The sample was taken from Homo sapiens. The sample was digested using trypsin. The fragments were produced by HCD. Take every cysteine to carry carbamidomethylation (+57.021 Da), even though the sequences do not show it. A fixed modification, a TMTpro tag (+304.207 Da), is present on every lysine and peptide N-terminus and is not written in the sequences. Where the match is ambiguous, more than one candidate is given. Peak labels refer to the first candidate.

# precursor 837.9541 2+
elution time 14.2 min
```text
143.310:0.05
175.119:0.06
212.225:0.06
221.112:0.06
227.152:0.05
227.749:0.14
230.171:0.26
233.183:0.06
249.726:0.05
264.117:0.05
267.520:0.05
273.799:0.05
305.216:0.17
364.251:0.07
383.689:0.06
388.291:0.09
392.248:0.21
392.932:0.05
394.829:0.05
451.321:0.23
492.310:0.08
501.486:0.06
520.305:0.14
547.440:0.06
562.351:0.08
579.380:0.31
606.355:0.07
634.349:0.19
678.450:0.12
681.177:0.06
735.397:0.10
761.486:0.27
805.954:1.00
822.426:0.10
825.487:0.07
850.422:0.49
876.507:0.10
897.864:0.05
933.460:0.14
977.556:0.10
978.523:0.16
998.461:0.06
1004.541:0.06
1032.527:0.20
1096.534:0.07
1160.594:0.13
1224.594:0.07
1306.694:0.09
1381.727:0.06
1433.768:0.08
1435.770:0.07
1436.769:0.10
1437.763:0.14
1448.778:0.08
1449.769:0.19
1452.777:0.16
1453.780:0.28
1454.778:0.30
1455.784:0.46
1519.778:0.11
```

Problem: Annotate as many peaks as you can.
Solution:
y1 451.321
y2 579.380
y3 678.450
y4 825.487
b1 392.248
b2 520.305
b3 634.349
b4 735.397
b5 850.422
b7 1096.534
b8 1224.594
y2-NH3 562.351
y4-CH4SO 761.486
y6-CH4SO 977.556
b6-CH4SO 933.460
b7-CH4SO 1032.527
b8-CH4SO 1160.594
a1 364.251
a2 492.310
a3 606.355
a5 822.426
precursor-CH4SO 2+ 805.954
intact tag 305.216

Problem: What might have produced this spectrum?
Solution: SQNTDM[Oxidation]VQK
Confidence: very high, 99%

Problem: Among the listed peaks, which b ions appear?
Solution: b1, b2, b3, b4, b5, b7 and b8.

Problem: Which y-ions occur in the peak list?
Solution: y1, y2, y3 and y4.

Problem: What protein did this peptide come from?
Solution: Clathrin interactor 1 (CLINT1, Q14677), residues 459 to 467.